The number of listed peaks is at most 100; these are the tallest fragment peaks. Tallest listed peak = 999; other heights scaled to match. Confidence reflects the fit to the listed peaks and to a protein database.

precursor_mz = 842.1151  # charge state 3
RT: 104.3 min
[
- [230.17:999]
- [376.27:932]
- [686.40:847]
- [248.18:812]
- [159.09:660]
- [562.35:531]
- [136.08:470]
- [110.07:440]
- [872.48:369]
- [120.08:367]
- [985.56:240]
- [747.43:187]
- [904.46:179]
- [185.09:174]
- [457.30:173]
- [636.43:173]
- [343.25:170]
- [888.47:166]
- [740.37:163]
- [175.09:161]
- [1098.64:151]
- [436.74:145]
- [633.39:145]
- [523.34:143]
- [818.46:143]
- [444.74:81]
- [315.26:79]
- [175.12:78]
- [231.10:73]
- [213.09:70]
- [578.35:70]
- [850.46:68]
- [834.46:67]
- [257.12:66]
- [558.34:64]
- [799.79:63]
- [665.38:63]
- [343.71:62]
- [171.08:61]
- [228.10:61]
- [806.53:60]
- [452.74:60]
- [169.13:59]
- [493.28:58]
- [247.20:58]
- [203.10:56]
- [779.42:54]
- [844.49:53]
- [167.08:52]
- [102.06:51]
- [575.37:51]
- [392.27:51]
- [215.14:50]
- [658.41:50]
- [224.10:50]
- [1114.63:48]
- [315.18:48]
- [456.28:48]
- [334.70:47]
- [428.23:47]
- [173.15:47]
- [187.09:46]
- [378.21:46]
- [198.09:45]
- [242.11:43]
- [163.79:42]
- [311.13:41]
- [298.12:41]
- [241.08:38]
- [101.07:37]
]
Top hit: unassigned

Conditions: The sample was sourced from Mus musculus. The sample: material: CD4+ T cell blasts; extract: streptavidin affinity purification; mixed: p110δ-AviTag vs control pull-down, unstimulated vs TCR-stimulated. Peptides were produced with trypsin as the protease. Instrument used: Q Exactive Plus. Fragmentation used: HCD.